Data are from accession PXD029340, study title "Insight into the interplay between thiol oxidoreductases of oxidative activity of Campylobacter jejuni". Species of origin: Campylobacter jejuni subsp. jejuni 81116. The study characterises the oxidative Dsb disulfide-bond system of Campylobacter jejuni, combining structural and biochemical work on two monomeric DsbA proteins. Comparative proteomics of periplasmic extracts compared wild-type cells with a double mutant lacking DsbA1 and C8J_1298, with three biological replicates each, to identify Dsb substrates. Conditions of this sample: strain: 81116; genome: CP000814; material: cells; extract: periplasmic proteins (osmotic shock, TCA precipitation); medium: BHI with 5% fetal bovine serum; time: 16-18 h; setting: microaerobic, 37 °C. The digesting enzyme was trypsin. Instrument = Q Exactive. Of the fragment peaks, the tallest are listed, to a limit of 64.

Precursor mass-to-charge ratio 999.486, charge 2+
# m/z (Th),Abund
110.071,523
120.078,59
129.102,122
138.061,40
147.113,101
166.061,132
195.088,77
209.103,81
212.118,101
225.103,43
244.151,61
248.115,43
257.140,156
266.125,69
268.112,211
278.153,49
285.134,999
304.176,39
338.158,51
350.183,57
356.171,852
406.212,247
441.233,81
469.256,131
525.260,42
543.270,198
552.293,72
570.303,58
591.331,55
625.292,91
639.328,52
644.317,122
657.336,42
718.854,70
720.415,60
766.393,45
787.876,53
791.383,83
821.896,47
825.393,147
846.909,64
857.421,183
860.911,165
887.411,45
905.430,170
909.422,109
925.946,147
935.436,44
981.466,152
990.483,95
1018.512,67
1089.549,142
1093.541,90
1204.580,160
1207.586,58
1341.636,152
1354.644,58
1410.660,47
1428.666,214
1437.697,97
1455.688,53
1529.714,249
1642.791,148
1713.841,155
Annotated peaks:
y1 +K 147.113
y2 +M 278.153
y4 +GA 406.212
y5 +H 543.270
y6 +T 644.317
y7 +F 791.383
y8 +N 905.430
y9 +I 1018.512
y10 +A 1089.549
y11 +D 1204.580
y12 +H 1341.636
y13 +S 1428.666
y14 +T 1529.714
y15 +L 1642.791
y15 2+ 821.896
y16 +A 1713.841
y16 2+ 857.421
y17 2+ +H 925.946
b2 +FH 285.134
b3 +A 356.171
b4 +L 469.256
b5 +T 570.303
b6 +S 657.336
b8 +HD 909.422
b10 +AI 1093.541
b11 +N 1207.586
b12 +F 1354.644
b13 +T 1455.688
b15 2+ +HG 825.393
b16 2+ +A 860.911
y1-H2O 129.102
y8-H2O 887.411
y13-H2O 1410.660
b3-H2O 338.158
b5-H2O 552.293
b6-H2O 639.328
b13-H2O 1437.697
b14-H2O 2+ 787.876
a2 257.140
p-H2O 2+ 990.483
internal HG 195.088
internal HA 209.103
internal HGA 266.125
immonium H 110.071
Sequence: FHALTSHDAINFTHGAMK (confident, 99%)
Modified residues: none
Chemical formula: C89H132N26O25S
Calculated monoisotopic mass: 1996.9578 Da
Share of listed intensity explained: 82%
Backbone bonds with an ion: 17 of 17
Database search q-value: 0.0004
Source protein: Fumarate hydratase class II (fumC, O69294)
Taxon: Campylobacter jejuni
Order not shown by the fragments: none